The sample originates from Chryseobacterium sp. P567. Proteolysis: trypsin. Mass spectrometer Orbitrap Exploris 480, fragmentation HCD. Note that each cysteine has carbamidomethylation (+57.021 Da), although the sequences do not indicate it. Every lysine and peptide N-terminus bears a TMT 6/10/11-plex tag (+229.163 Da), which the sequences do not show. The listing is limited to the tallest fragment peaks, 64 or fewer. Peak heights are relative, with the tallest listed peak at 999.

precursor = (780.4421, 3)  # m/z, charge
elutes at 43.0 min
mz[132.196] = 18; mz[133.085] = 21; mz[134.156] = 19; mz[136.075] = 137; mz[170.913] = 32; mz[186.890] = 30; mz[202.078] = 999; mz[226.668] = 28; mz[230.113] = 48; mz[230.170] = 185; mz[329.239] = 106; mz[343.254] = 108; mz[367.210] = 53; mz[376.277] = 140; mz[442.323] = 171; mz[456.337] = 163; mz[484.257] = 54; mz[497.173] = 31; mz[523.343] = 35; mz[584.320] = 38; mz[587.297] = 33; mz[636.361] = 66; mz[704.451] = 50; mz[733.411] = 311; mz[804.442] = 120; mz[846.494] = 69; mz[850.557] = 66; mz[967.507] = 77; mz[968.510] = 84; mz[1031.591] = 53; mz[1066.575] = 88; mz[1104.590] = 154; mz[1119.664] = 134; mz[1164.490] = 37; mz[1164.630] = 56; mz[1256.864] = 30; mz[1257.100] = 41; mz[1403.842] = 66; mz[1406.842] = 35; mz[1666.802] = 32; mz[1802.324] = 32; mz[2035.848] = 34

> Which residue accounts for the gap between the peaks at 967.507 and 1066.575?
The match is valine (V): gap 99.068, residue mass 99.068.

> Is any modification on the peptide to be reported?
Nope.

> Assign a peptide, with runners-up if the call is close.
1) LGFEQYVTQVVIPMEK 0.99

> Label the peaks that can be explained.
136.075	imm Y
230.170	tag ion
343.254	b1
367.210	y4++
376.277	y1
636.361	y3
733.411	y4
804.442	b5
846.494	y5
967.507	b6
968.510	b6 isotope
1066.575	b7

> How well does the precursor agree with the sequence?
m/z calculated: 780.4410. Resulting error: +1.4 ppm.

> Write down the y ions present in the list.
y1, y3, y4 and y5.

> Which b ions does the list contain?
b1, b5, b6 and b7.

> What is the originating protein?
Transcription termination/antitermination protein NusG (nusG, A0A0N0ZW52, Chryseobacterium indologenes), residues 30 to 45.